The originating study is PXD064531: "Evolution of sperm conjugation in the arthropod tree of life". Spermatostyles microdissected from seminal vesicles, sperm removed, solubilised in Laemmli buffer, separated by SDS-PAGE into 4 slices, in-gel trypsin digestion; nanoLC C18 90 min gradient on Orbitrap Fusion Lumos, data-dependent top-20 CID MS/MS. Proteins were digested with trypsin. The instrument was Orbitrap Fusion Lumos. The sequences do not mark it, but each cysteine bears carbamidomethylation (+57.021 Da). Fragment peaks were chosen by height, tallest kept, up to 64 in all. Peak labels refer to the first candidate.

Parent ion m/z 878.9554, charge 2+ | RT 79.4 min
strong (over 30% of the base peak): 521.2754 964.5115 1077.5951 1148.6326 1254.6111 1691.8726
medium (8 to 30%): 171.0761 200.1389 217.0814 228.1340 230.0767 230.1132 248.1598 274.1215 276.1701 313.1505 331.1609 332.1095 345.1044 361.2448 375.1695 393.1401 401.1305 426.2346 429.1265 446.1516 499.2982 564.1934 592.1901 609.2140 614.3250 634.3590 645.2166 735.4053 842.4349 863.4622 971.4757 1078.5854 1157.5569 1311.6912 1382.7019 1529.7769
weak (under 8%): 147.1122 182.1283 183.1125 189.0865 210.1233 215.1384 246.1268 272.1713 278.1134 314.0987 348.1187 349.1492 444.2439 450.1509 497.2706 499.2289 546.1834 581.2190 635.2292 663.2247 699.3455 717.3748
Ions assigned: a2 = 200.1389; b2-H2O = 210.1233; b2 = 228.1340; y2 = 272.1713; y4 = 499.2982; y5 = 614.3250; y7 = 842.4349; y8 = 971.4757; y9 = 1157.5569; y10 = 1254.6111; y11 = 1382.7019; y12 = 1529.7769
First choice: QVFKPWELDDQVPR, confident
Chemical formula: C81H121N21O23
Theoretical neutral mass: 1755.8944 Da
Share of listed intensity explained: 25%
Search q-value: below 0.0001
Order not fixed by the main ion series: Q1-V2, L8-D9, Q11-V12, P13-R14